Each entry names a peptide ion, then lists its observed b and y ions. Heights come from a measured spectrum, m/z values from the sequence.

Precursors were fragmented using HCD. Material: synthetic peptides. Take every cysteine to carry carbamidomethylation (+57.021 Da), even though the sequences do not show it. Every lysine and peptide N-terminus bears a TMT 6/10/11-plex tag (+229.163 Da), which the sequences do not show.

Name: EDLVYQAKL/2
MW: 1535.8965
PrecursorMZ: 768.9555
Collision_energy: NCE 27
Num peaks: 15
359.2128 31 b1
474.2397 81 b2
489.3598 23 y2
560.3969 22 y3
587.3238 30 b3
686.3922 62 b4
688.4555 22 y4
703.4082 100 b8^2+
849.4556 21 b5
851.5188 52 y5
950.5872 24 y6
977.5141 17 b6
1048.5513 12 b7
1063.6713 44 y7
1178.6982 14 y8

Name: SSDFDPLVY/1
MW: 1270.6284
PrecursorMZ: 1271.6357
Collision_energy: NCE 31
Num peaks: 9
317.2022 3 b1
404.2343 2 b2
491.2864 1 y4
519.2612 23 b3
666.3297 7 b4
781.3566 100 b5
878.4093 7 b6
991.4934 17 b7
1090.5618 10 b8

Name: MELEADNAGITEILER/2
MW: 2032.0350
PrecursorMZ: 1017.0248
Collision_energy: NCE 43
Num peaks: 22
175.1190 100 y1
304.1616 13 y2
361.2107 64 b1
417.2456 13 y3
490.2533 89 b2
530.3297 25 y4
603.3373 25 b3
659.3723 5 y5
732.3799 29 b4
760.4199 4 y6
803.4171 9 b5
873.5040 2 y7
918.4440 20 b6
930.5255 4 y8
1001.5626 4 y9
1032.4869 9 b7
1103.5240 5 b8
1115.6055 19 y10
1160.5455 11 b9
1230.6324 2 y11
1301.6696 4 y12
1430.7122 1 y13

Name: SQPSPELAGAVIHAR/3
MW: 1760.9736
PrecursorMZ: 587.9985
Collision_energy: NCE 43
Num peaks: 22
175.1190 24 y1
192.1111 3 y3^2+
246.1561 10 y2
248.6532 3 y4^2+
298.1874 2 y5^2+
317.2022 17 b1
333.7059 2 y6^2+
362.2166 2 y7^2+
383.2150 19 y3
445.2608 100 b2
496.2990 22 y4
595.3674 15 y5
629.3456 52 b4
666.4045 9 y6
723.4260 44 y7
794.4631 31 y8
855.4410 40 b6
907.5472 12 y9
968.5250 2 b7
1036.5898 4 y10
1096.5836 2 b9
1133.6426 6 y11